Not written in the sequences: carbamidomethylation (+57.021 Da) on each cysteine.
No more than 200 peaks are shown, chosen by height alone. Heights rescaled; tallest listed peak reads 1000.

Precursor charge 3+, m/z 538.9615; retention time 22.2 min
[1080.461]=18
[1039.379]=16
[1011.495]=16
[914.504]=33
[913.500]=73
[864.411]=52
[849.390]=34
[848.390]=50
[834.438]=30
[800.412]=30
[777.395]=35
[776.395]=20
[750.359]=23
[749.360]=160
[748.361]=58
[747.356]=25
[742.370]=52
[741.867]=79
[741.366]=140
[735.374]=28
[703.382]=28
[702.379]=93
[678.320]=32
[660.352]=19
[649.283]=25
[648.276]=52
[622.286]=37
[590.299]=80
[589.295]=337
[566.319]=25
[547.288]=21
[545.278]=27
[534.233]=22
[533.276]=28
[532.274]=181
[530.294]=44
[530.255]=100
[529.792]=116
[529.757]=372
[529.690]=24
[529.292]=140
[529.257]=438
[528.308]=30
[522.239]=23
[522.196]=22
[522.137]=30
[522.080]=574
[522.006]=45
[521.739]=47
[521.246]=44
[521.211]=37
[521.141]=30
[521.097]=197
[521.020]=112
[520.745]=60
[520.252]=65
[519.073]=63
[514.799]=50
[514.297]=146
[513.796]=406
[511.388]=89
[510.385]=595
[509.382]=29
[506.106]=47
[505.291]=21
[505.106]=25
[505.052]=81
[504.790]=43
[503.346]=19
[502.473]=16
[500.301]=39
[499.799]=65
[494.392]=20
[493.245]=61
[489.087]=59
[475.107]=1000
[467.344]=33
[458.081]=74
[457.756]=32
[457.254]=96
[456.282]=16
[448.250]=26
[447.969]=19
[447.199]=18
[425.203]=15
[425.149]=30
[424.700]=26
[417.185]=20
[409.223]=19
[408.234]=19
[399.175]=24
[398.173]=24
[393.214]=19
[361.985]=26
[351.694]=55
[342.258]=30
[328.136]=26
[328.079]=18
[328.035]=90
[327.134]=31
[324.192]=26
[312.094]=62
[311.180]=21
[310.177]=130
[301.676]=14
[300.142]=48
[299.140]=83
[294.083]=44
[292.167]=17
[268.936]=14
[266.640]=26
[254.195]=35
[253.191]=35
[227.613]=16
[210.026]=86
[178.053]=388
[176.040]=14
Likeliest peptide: VDKGESIAIIGPSGSGK, probability 90%
Modifications: none; Elemental formula: C69H119N19O25; Precursor error: +0.1 ppm; Bonds covered: 5 of 16; Precursor neutral mass: 1613.863 Da
Explained peaks: 529.257 b5, 513.796 b10^2, 589.295 y7, 532.274 y6, 514.297 b10^2 13C, 457.254 b9^2, 702.379 y8, 590.299 y7 13C, 913.500 b9, 351.694 y8^2, 514.799 b10^2 13C2, 504.790 b10-H2O^2, 914.504 b9 13C, 457.756 b9^2 13C, 800.412 b8, 533.276 y6 13C, 703.382 y8 13C, 266.640 y6^2, 448.250 b9-H2O^2, 505.291 b10-H2O^2 13C, 408.234 y9^2

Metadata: Sample from Staphylococcus aureus. Conditions of this sample: strain: USA300 JE2; material: cells; medium: tryptic soy agar with 100 mM MgCl2; time: 24 h growth; extract: streptavidin enrichment of probe-labelled proteins. The digest was prepared with trypsin. Which instrument and fragmentation? LTQ Orbitrap and CID.